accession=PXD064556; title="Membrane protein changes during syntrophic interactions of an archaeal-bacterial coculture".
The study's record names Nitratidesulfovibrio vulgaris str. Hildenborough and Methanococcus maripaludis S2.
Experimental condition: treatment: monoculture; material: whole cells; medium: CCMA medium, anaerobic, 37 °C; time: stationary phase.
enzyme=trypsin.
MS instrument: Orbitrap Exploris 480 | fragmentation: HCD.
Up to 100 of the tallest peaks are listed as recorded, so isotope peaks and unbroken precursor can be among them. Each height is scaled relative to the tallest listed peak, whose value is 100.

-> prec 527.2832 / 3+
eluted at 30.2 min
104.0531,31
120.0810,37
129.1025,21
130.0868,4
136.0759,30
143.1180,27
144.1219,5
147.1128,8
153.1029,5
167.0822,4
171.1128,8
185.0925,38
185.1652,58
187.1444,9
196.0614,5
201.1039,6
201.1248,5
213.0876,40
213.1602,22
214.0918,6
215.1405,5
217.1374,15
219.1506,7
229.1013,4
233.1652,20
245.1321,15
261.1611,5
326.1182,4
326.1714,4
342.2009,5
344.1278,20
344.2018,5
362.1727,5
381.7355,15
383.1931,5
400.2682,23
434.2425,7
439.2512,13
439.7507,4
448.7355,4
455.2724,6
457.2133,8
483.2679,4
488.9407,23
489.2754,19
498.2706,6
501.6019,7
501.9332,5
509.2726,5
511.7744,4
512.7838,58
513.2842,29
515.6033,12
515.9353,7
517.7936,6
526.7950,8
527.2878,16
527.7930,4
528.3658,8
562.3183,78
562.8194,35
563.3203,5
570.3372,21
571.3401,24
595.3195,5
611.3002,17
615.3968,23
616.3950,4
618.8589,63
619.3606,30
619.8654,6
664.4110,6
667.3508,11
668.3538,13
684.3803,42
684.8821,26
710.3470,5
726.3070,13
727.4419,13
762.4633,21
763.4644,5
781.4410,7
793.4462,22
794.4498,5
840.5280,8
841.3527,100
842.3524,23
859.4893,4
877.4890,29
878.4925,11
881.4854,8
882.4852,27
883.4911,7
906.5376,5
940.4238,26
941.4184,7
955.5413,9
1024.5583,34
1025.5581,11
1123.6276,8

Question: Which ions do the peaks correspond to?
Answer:
147.1128  y1
400.2682  y3
615.3968  y5
762.4633  y6
381.7355  y6²⁺
877.4890  y7
439.2512  y7²⁺
1024.5583  y8
512.7838  y8²⁺
1123.6276  y9
562.3183  y9²⁺
618.8589  y10²⁺
684.3803  y11²⁺
488.9407  y12³⁺
213.0876  b2
344.1278  b3
457.2133  b4
129.1025  y1-H2O
130.0868  y1-NH3
326.1182  b3-H2O
185.0925  a2
185.1652  int. LV-CO
201.1039  int. PM-CO
213.1602  int. LV
217.1374  int. ML-CO
229.1013  int. PM
245.1321  int. ML
344.2018  int. MLV
362.1727  int. VFD
104.0531  M immonium
120.0810  F immonium
214.0918  b2 isotope
439.7507  y7²⁺ isotope
489.2754  y12³⁺ isotope
513.2842  y8²⁺ isotope
562.8194  y9²⁺ isotope
563.3203  y9²⁺ 2nd isotope
616.3950  y5 isotope
619.3606  y10²⁺ isotope
619.8654  y10²⁺ 2nd isotope
684.8821  y11²⁺ isotope
763.4644  y6 isotope
878.4925  y7 isotope
1025.5581  y8 isotope

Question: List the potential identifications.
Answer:
* DPMLVFDFSKPRK [confident]